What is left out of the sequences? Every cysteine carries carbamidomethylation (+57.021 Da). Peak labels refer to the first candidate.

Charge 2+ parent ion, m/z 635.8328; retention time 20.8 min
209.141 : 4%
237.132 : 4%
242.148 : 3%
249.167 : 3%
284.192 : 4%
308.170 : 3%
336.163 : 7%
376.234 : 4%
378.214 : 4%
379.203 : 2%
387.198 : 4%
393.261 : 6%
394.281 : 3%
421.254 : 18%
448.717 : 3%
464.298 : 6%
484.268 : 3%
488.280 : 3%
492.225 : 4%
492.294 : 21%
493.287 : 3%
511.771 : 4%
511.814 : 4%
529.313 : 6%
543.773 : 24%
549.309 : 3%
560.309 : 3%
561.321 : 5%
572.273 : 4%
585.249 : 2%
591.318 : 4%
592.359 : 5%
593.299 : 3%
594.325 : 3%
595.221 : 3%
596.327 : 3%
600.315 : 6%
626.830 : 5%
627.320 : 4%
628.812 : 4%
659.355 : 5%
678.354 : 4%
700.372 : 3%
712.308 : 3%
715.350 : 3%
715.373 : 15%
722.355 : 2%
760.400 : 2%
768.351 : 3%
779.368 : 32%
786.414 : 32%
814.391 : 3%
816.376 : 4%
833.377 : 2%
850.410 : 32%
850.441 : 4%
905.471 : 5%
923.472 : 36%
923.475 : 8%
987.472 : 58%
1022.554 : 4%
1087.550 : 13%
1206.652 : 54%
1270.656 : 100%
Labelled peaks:
mz,ion
284.192,b3
308.170,internal VHA
393.261,a4
421.254,b4
448.717,b9²⁺
464.298,a5
492.294,b5
511.771,y10-CH4SO²⁺
543.773,y10²⁺
549.309,b6
591.318,y11-H2O²⁺
593.299,y5
600.315,y11²⁺
626.830,precursor-H2O²⁺
627.320,precursor-NH3²⁺
678.354,b7
715.373,y7-CH4SO
722.355,y6
779.368,y7
786.414,y8-CH4SO
833.377,y8-NH3
850.410,y8
923.472,y9-CH4SO
987.472,y9
1270.656,precursor
Possible sequences:
1. AIVHAGEM[+15.9949]ALSR, near certain
Molecular formula: C53H91N17O17S | Mass error: +0.9 ppm | Share of listed intensity explained: 68% | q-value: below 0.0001 | Taxon: Caulobacter vibrioides | Observed mass: 1269.651 Da | Order taken from the database: M8-A9, L10-R12

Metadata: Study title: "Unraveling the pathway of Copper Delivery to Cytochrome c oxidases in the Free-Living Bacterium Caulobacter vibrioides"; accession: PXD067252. In terms of species, the sample is from Caulobacter vibrioides NA1000. Sample conditions: strain: NA1000; material: whole cells. Enzyme used for proteolysis: trypsin. Measured on timsTOF Pro.